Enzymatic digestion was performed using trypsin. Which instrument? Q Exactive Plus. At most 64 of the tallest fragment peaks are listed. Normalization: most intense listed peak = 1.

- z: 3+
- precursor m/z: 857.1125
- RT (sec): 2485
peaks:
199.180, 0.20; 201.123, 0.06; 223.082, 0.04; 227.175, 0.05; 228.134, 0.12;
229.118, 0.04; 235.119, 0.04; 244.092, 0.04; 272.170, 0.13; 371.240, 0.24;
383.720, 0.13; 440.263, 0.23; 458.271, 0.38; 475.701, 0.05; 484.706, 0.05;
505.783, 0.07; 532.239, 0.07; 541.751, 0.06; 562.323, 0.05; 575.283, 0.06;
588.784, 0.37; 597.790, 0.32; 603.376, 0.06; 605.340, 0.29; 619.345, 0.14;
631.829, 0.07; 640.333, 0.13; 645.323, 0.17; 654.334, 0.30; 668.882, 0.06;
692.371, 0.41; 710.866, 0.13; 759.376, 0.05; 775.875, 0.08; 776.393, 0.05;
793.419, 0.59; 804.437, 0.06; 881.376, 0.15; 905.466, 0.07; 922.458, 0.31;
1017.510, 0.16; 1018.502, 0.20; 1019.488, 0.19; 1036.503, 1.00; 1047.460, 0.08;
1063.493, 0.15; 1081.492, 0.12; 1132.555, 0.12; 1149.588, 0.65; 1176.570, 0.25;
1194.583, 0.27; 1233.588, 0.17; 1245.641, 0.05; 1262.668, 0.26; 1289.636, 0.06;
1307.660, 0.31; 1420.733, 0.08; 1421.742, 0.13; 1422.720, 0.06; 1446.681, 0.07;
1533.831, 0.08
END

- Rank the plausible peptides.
  LLPHQSGATSDSLLLNETSFSPVR
Match confidence: near certain, 99%

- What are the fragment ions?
  a(2) at 199.18; int. SL at 201.12; b(2) at 227.18; int. LN at 228.13; int. PH at 235.12; int. NE at 244.09; y(3) at 371.24; y(4)-H2O at 440.26; y(4) at 458.27; b(12)-H2O++ at 588.78; b(12)++ at 597.79; y(5) at 605.34; y(11)++ at 631.83; b(13)-H2O++ at 645.32; b(13)++ at 654.33; y(6) at 692.37; b(14)++ at 710.87; y(7)-NH3 at 776.39; y(7) at 793.42; b(8) at 804.44; y(8) at 922.46; y(9)-H2O at 1018.50; y(9)-NH3 at 1019.49; y(9) at 1036.50; y(10)-NH3 at 1132.56; y(10) at 1149.59; b(12)-H2O at 1176.57; b(12) at 1194.58; y(11)-NH3 at 1245.64; y(11) at 1262.67; b(13)-H2O at 1289.64; b(13) at 1307.66; b(14) at 1420.73; b(14) iso1 at 1421.74; b(15) at 1533.83

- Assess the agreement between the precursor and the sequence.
  Error -1.1 ppm vs. calculated m/z 857.1134.

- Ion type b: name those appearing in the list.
  b2, b8, b12, b13, b14 and b15.